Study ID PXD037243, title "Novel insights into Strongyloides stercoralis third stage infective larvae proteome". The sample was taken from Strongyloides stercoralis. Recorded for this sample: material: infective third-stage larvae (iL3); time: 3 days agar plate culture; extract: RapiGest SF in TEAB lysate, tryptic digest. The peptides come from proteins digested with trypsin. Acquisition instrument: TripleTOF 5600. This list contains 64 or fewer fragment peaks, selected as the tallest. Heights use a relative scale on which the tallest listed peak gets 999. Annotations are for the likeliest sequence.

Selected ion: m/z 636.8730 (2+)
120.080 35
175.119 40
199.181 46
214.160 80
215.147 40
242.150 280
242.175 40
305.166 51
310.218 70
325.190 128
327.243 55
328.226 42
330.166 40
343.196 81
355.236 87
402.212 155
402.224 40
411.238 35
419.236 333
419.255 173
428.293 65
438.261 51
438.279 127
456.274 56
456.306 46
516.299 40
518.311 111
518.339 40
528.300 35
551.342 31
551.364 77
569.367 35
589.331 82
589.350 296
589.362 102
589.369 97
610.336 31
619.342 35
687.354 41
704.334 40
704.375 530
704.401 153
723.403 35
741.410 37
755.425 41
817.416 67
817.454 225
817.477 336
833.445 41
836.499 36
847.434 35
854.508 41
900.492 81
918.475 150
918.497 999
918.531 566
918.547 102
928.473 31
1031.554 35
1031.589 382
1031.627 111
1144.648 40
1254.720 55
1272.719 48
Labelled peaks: 120.080 = imm. F, 175.119 = y1+, 242.150 = b3+, 305.166 = y2-NH3+, 328.226 = int IIT, 330.166 = int TID, 355.236 = b4+, 402.212 = y3-NH3+, 419.236 = y3+, 438.279 = b5-H2O+, 456.274 = b5+, 516.299 = y9++, 518.311 = y4+, 551.364 = b6-H2O+, 569.367 = b6+, 589.350 = y5+, 687.354 = y6-NH3+, 704.375 = y6+, 755.425 = b8+, 817.454 = y7+, 836.499 = b9-H2O+, 854.508 = b9+, 900.492 = y8-H2O+, 918.497 = y8+, 1031.589 = y9+
Proposed sequence: GAIITIDAVPFR
Chance of being right: 99%
Close rivals: n/a
Calculated mass: 1271.7238 Da; Precursor error: +6.0 ppm; Measured neutral mass: 1271.731 Da